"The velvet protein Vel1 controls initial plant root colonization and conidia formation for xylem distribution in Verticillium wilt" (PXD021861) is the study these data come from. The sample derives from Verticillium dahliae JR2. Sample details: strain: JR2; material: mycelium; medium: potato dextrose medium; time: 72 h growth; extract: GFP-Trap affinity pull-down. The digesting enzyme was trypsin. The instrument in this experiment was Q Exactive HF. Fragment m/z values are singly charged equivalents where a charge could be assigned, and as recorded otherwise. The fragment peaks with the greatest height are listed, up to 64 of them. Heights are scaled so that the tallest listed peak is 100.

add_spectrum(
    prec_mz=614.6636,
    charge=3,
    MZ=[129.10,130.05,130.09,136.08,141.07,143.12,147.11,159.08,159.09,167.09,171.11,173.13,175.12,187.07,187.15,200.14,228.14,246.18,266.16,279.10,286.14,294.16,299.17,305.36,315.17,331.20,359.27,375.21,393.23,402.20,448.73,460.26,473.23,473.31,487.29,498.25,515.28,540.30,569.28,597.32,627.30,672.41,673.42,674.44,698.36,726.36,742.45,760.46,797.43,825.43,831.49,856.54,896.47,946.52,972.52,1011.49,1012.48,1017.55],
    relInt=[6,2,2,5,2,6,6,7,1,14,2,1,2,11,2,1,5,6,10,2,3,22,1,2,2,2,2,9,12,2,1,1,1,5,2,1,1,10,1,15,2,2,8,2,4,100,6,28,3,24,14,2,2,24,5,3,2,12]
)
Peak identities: 147.11 = y1 +K, 246.18 = y2 +V, 359.27 = y3 +I, 473.31 = y4 +N, 673.42 = y6 +SL, 760.46 = y7 +S, 831.49 = y8 +A, 946.52 = y9 +D, 1017.55 = y10 +A, 294.16 = b2 +[Carbamidomethyl]-HV, 393.23 = b3 +V, 540.30 = b4 +F, 597.32 = b5 +G, 299.17 = b5++, 726.36 = b6 +E, 825.43 = b7 +V, 896.47 = b8 +A, 448.73 = b8++, 1011.49 = b9 +D, 129.10 = y1-H2O, 130.09 = y1-NH3, 742.45 = y7-H2O, 375.21 = b3-H2O, 167.09 = a1, 266.16 = a2, 797.43 = a7, 141.07 = AS-H2O internal, 143.12 = VA-CO internal, 159.08 = AS internal, 171.11 = VA internal, 187.07 = GE internal, 200.14 = LN-CO internal, 228.14 = LN internal, 286.14 = GEV internal, 315.17 = SLN internal
Possible peptides:
  [Carbamidomethyl]-HVVFGEVADASSLNIVK: weak
  H[Carbamidomethyl]VVFGEVADASSLNIVK: very weak
Same sequence; the site is what is uncertain.